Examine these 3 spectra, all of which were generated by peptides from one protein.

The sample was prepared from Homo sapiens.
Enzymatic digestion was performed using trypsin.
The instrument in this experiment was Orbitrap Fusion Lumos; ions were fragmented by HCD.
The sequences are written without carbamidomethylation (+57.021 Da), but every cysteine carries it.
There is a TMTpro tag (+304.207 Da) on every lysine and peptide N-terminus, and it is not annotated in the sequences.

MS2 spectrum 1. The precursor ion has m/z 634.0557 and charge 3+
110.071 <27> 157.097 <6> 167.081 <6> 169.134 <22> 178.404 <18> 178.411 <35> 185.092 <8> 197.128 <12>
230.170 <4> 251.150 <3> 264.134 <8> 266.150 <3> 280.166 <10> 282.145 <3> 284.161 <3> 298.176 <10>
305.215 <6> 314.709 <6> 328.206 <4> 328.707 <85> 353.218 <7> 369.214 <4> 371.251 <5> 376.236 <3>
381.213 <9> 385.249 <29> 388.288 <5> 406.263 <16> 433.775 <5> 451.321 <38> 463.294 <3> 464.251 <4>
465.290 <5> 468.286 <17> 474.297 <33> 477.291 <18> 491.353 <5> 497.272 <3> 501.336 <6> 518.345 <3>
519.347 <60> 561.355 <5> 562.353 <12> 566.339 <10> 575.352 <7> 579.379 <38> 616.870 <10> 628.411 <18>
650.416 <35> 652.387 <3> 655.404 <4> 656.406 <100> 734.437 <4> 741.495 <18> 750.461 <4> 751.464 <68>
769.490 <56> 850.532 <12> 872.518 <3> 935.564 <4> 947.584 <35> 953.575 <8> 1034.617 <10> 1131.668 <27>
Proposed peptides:
  TIHLPSPVTAQK: 99%
Interpreted peaks: 656.406 [b3], 328.707 [b3^2+], 751.464 [y4], 519.347 [b2], 769.490 [b4], 451.321 [y1], 579.379 [y2], 947.584 [y6], 650.416 [y3], 474.297 [y6^2+], 385.249 [b4^2+], 1131.668 [y8], 110.071 [Imm-H], 169.134 [internal-PV-CO], 741.495 [a4], 628.411 [a3], 477.291 [b6^2+], 468.286 [b6-H2O^2+], 406.263 [b1], 850.532 [y5], 562.353 [y2-NH3], 197.128 [internal-PV], 616.870 [b9-H2O^2+], 298.176 [internal-LPS], 1034.617 [y7], 566.339 [y8^2+], 280.166 [internal-LPS-H2O], 381.213 [internal-PSPV], 953.575 [b6], 185.092 [internal-PS], 264.134 [internal-PSP-H2O], 575.352 [b8^2+], 305.215 [whole tag], 157.097 [internal-PS-CO], 167.081 [internal-PS-H2O], 501.336 [b2-H2O], 465.290 [y6-H2O^2+], 433.775 [b5^2+], 491.353 [a2], 369.214 [internal-PVTA], 734.437 [y4-NH3], 935.564 [b6-H2O], 282.145 [internal-PSP], 652.387 [b10-H2O^2+], 497.272 [internal-PVTAQ], 251.150 [internal-IH], 284.161 [internal-SPV], 266.150 [internal-SPV-H2O], 376.236 [y4^2+]

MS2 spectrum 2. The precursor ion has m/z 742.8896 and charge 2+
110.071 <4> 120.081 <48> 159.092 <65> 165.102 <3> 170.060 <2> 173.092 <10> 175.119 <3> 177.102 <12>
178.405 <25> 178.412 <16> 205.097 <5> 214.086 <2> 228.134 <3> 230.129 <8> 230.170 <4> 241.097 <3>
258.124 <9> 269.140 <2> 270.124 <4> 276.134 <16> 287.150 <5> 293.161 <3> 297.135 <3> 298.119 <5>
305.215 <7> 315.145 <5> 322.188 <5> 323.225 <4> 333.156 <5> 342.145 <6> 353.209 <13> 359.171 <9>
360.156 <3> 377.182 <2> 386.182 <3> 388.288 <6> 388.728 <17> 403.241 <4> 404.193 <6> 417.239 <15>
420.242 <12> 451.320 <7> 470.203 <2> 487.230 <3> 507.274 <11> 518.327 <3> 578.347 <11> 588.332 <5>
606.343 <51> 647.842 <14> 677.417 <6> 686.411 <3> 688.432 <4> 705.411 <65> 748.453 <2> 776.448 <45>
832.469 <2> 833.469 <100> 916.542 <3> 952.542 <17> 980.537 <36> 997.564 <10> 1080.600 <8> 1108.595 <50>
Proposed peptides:
  DSVVAGFQWAT: 99%
Interpreted peaks: 833.469 [b6], 159.092 [Imm-W], 705.411 [b4], 606.343 [b3], 1108.595 [b8], 120.081 [Imm-F], 776.448 [b5], 980.537 [b7], 952.542 [a7], 276.134 [internal-FQ], 177.102 [internal-GF-CO], 420.242 [b1], 507.274 [b2], 578.347 [a3], 173.092 [y2-H2O], 258.124 [internal-WA], 359.171 [y3-H2O], 1080.600 [a8], 230.129 [internal-WA-CO], 305.215 [whole tag], 677.417 [a4], 404.193 [internal-AGFQ], 333.156 [internal-GFQ], 287.150 [internal-QW-CO], 315.145 [internal-QW], 205.097 [internal-GF], 588.332 [b3-H2O], 487.230 [y4-H2O], 386.182 [internal-QWA], 228.134 [internal-VAG], 377.182 [y3], 748.453 [a5]

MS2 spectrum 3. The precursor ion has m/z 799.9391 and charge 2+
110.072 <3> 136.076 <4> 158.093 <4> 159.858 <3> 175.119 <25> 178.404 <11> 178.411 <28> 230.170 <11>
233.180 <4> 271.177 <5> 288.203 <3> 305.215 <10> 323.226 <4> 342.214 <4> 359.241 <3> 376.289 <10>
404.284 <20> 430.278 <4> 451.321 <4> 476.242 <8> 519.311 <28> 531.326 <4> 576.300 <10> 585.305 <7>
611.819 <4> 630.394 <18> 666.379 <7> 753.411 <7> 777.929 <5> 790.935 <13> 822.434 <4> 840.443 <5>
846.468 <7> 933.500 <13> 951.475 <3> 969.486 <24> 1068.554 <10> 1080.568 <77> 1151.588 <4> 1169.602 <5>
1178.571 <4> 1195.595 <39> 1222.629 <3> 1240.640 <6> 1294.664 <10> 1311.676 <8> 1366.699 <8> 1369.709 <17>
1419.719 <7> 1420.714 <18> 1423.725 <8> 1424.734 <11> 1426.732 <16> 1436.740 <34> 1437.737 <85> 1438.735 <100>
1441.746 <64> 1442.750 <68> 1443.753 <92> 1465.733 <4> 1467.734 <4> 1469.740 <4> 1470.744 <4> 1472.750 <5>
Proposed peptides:
  VDFSSEVTAALR: 99%
Interpreted peaks: 1080.568 [y10], 1195.595 [y11], 519.311 [b2], 175.119 [y1], 969.486 [b6], 404.284 [b1], 630.394 [y6], 790.935 [prec-H2O^2+], 933.500 [y9], 376.289 [a1], 1068.554 [b7], 305.215 [whole tag], 1311.676 [b10], 666.379 [b3], 846.468 [y8], 753.411 [b4], 1240.640 [b9], 840.443 [b5], 1169.602 [b8], 271.177 [y2-NH3], 531.326 [y5], 430.278 [y4], 1178.571 [y11-NH3], 342.214 [y3-NH3], 1151.588 [b8-H2O], 822.434 [b5-H2O], 158.093 [y1-NH3], 288.203 [y2], 1222.629 [b9-H2O], 951.475 [b6-H2O], 359.241 [y3]

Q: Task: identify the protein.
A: Elongation factor 2 (EEF2, P13639).

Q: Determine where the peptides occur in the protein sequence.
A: VDFSSEVTAALR (109-120), TIHLPSPVTAQK (355-366), DSVVAGFQWAT (677-687).

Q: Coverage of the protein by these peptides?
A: 4%, that is 35 of 858 residues.